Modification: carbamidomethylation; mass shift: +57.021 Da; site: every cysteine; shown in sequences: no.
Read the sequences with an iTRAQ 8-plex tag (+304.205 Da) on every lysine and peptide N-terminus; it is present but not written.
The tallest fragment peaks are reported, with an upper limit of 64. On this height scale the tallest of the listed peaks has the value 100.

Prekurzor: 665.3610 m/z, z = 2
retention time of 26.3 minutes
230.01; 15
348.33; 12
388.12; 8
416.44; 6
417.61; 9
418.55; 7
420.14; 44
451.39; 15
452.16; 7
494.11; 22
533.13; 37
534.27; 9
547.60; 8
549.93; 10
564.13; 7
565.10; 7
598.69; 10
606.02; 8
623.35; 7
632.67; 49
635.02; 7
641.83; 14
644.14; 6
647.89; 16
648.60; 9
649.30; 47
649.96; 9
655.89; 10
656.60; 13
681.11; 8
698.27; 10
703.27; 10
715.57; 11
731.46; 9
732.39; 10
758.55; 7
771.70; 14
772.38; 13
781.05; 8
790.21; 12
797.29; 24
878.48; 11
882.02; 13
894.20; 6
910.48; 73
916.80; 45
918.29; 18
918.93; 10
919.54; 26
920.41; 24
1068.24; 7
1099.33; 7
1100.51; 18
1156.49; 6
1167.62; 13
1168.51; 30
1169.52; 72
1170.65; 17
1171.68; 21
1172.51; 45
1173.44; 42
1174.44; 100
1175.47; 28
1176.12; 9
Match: DIVASFMSR, probability 98%
Mods: only the fixed ones
Molecular formula: C51[13C]7H96N15[15N]O17S
Calculated mass: 1328.7065 Da
Mass error: +0.7 ppm
Intensity explained: 24%
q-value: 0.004
From protein: Nuclear migration protein NUM1 (NUM1, Q00402)
Organism: Saccharomyces cerevisiae
Neutral mass: 1328.707 Da
Order not fixed by the main ion series: F6-M7, S8-R9
Fragment ions: 420.14 (b1), 533.13 (b2), 534.27 (b2 13C), 656.60 (precursor-H2O²⁺), 681.11 (y6-NH3), 698.27 (y6), 703.27 (b4), 772.38 (b5-H2O), 790.21 (b5), 797.29 (y7), 910.48 (y8), 919.54 (b6-H2O), 1068.24 (b7)

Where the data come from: The origin of the sample is Saccharomyces cerevisiae. Proteins were digested with trypsin. Peptides were fragmented with CID. Fragment tolerance: 0.5 m/z.